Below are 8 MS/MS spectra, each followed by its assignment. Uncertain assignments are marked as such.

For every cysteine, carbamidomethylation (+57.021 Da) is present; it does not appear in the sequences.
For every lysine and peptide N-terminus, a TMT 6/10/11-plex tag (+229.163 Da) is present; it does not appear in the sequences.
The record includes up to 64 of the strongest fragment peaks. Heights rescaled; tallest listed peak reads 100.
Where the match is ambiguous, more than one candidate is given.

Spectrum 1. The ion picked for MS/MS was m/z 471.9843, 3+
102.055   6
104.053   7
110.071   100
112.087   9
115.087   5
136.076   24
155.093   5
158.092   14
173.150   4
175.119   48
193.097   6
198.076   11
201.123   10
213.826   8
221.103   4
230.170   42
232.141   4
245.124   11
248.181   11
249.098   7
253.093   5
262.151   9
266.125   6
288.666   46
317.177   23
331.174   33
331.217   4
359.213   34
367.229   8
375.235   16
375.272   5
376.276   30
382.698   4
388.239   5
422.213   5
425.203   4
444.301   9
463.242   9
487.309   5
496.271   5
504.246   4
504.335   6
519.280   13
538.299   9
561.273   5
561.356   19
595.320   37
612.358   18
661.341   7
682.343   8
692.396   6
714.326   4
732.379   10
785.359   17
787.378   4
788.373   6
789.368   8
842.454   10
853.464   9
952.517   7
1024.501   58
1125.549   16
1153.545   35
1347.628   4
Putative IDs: none found

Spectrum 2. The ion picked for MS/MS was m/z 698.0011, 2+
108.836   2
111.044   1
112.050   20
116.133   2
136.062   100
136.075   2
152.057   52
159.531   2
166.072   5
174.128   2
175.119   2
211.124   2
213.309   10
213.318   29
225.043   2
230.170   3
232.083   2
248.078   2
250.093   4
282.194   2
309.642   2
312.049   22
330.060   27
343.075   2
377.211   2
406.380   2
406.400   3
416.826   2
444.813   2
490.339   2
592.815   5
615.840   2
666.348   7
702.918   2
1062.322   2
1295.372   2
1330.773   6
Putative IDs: no confident match

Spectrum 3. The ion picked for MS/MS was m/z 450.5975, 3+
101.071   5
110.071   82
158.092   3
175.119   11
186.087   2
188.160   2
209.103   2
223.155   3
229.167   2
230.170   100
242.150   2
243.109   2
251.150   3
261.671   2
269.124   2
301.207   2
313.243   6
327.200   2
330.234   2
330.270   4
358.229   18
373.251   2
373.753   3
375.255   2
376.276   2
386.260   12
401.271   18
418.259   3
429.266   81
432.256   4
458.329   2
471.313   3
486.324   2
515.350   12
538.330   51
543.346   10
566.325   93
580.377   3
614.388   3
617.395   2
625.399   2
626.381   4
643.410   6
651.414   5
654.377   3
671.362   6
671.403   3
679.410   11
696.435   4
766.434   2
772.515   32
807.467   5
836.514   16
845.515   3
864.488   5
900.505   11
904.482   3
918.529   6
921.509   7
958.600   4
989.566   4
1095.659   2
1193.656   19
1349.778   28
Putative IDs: no confident match

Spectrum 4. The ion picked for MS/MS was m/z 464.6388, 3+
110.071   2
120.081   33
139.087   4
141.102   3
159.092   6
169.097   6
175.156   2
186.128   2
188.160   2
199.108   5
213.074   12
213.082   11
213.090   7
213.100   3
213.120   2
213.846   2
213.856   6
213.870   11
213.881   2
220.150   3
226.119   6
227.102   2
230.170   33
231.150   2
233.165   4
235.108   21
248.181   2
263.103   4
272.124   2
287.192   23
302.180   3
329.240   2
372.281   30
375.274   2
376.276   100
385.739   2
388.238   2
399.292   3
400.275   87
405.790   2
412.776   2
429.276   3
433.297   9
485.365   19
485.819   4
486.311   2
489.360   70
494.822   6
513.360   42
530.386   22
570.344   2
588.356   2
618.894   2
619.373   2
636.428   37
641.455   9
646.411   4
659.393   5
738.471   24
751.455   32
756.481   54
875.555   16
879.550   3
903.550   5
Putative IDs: no reliable match

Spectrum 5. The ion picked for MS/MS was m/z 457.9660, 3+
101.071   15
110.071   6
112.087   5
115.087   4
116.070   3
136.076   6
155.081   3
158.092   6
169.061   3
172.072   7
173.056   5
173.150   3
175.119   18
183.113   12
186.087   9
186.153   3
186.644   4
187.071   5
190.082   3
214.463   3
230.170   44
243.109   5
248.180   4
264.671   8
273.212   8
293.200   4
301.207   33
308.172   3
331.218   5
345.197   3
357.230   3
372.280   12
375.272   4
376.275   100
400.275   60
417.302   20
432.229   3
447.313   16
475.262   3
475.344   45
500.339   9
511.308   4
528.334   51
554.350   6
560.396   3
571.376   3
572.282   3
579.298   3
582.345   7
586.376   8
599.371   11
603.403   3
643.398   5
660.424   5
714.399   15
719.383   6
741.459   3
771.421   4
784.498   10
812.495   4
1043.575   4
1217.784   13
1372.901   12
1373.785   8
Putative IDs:
  GIQLQRAK (70%)
Peak assignments:
101.071   15 imm(Q)
110.071   6 ?
112.087   5 imm(R-NH3)
115.087   4 ?
116.070   3 ?
136.076   6 ?
155.081   3 ?
158.092   6 ?
169.061   3 ?
172.072   7 ?
173.056   5 ?
173.150   3 ?
175.119   18 ?
183.113   12 ?
186.087   9 ?
186.153   3 ?
186.644   4 ?
187.071   5 ?
190.082   3 ?
214.463   3 ?
230.170   44 whole tag
243.109   5 ?
248.180   4 ?
264.671   8 ?
273.212   8 ?
293.200   4 ?
301.207   33 ?
308.172   3 ?
331.218   5 ?
345.197   3 ?
357.230   3 ?
372.280   12 a2
375.272   4 ?
376.275   100 y1
400.275   60 b2
417.302   20 ?
432.229   3 ?
447.313   16 y2
475.262   3 ?
475.344   45 ?
500.339   9 a3
511.308   4 b3-NH3
528.334   51 b3
554.350   6 ?
560.396   3 ?
571.376   3 ?
572.282   3 ?
579.298   3 ?
582.345   7 ?
586.376   8 ?
599.371   11 ?
603.403   3 ?
643.398   5 ?
660.424   5 ?
714.399   15 ?
719.383   6 ?
741.459   3 ?
771.421   4 ?
784.498   10 ?
812.495   4 ?
1043.575   4 ?
1217.784   13 ?
1372.901   12 ?
1373.785   8 ?

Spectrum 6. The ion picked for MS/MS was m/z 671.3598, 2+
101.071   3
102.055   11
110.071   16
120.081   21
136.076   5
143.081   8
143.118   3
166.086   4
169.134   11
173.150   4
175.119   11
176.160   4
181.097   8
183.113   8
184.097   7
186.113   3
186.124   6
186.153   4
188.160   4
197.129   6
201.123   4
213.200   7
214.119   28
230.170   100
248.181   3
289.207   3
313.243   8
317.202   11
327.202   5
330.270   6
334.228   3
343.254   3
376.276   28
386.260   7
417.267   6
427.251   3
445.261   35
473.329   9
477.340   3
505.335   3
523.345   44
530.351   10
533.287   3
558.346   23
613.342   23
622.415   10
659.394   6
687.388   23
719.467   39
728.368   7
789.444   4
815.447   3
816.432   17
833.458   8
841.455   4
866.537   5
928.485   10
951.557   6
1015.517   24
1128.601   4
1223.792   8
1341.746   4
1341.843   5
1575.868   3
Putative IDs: unidentified

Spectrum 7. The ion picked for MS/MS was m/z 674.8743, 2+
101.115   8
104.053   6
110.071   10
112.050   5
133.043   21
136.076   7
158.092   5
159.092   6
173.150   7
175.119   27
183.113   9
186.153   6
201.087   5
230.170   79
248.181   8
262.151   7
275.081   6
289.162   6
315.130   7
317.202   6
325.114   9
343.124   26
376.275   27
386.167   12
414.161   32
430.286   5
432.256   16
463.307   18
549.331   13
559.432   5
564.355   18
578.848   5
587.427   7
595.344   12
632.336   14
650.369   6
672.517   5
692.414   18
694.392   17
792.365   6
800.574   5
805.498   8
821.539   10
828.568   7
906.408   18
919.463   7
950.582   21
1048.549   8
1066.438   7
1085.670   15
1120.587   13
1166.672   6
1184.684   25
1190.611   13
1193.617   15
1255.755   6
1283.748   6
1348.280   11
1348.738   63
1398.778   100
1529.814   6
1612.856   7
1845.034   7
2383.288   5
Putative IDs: unknown

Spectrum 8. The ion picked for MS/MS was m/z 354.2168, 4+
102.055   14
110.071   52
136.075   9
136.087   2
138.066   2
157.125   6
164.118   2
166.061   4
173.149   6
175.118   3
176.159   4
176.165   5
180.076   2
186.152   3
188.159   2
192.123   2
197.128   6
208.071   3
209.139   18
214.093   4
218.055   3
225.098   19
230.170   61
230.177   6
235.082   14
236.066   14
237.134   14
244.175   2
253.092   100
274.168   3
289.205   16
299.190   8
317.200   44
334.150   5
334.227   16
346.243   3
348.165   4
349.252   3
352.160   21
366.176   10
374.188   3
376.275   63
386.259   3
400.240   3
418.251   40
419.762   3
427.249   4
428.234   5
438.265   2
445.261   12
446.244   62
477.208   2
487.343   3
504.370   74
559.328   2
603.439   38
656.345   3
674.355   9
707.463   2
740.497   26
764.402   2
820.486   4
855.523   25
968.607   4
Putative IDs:
  SELLTHQK (35%)
Peak assignments:
102.055   14 imm(E)
110.071   52 imm(H)
136.075   9 ?
136.087   2 ?
138.066   2 ?
157.125   6 ?
164.118   2 ?
166.061   4 ?
173.149   6 ?
175.118   3 ?
176.159   4 ?
176.165   5 ?
180.076   2 ?
186.152   3 ?
188.159   2 ?
192.123   2 ?
197.128   6 ?
208.071   3 ?
209.139   18 ?
214.093   4 ?
218.055   3 ?
225.098   19 ?
230.170   61 whole tag
230.177   6 ?
235.082   14 ?
236.066   14 ?
237.134   14 ?
244.175   2 ?
253.092   100 ?
274.168   3 ?
289.205   16 a1
299.190   8 ?
317.200   44 b1
334.150   5 ?
334.227   16 ?
346.243   3 ?
348.165   4 ?
349.252   3 ?
352.160   21 ?
366.176   10 ?
374.188   3 ?
376.275   63 y1
386.259   3 ?
400.240   3 ?
418.251   40 a2
419.762   3 ?
427.249   4 ?
428.234   5 b2-H2O
438.265   2 ?
445.261   12 ?
446.244   62 b2
477.208   2 ?
487.343   3 ?
504.370   74 ?
559.328   2 b3
603.439   38 ?
656.345   3 ?
674.355   9 ?
707.463   2 ?
740.497   26 ?
764.402   2 ?
820.486   4 ?
855.523   25 y5
968.607   4 y6

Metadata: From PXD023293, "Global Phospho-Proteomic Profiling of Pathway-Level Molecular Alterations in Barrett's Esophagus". Species sampled: Homo sapiens. Protein cleavage by trypsin. The instrument was Q Exactive HF-X. Fragments with a clear isotope pattern were recalculated as singly charged ions.